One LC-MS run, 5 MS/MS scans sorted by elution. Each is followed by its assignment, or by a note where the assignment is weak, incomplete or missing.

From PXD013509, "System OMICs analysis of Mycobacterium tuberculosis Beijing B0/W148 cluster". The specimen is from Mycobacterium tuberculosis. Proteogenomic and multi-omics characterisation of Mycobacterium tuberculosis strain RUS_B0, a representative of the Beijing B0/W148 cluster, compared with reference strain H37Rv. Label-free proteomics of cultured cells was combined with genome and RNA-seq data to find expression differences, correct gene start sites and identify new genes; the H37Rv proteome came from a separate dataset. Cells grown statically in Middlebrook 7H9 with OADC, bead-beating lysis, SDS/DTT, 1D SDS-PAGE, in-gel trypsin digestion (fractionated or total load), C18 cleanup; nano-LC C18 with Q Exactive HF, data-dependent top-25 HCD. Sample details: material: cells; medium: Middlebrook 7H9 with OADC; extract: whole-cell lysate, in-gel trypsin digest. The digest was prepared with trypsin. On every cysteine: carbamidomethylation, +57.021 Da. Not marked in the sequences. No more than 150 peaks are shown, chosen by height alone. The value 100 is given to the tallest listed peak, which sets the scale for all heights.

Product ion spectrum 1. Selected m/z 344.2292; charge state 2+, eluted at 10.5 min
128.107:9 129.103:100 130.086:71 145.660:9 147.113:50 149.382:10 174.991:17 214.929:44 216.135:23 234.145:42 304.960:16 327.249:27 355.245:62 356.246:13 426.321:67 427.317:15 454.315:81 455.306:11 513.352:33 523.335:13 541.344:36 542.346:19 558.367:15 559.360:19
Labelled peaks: none
Sequence: none found

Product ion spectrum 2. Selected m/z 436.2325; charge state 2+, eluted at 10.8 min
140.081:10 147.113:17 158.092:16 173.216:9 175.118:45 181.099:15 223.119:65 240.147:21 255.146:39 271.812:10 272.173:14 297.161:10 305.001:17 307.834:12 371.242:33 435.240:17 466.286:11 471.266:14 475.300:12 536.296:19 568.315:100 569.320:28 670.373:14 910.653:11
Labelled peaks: none
Sequence: unassigned

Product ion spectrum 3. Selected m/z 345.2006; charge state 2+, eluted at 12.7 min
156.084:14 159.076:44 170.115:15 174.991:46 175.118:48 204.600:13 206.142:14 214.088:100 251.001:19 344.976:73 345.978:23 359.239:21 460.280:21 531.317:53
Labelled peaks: 531.317 (y5); 175.118 (y1); 159.076 (b2); 359.239 (y3)
Sequence: SAATAIR
Match confidence: moderate
Not ruled out: none

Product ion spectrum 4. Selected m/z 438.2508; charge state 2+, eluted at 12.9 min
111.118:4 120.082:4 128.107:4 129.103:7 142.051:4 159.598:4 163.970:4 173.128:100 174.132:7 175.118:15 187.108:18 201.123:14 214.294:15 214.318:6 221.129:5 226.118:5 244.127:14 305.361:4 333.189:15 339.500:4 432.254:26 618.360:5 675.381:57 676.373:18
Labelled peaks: none
Sequence: unknown

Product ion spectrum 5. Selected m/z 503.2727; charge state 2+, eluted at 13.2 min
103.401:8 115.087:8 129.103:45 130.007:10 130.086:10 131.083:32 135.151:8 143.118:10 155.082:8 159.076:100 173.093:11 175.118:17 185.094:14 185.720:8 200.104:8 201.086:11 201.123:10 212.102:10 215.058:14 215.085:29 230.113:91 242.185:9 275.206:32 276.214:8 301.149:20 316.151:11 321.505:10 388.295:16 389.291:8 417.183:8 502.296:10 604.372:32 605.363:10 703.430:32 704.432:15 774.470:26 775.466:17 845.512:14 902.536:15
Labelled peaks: none
Sequence: unidentified
Some peaks fit a peptide that may have been co-isolated: TGAAVTDIKK/2 at m/z 502.29, with 159.076 (b2); 230.113 (b3); 275.206 (y2); 301.149 (b4); 388.295 (y3); 703.430 (y6); 774.470 (y7); 845.512 (y8); 902.536 (y9)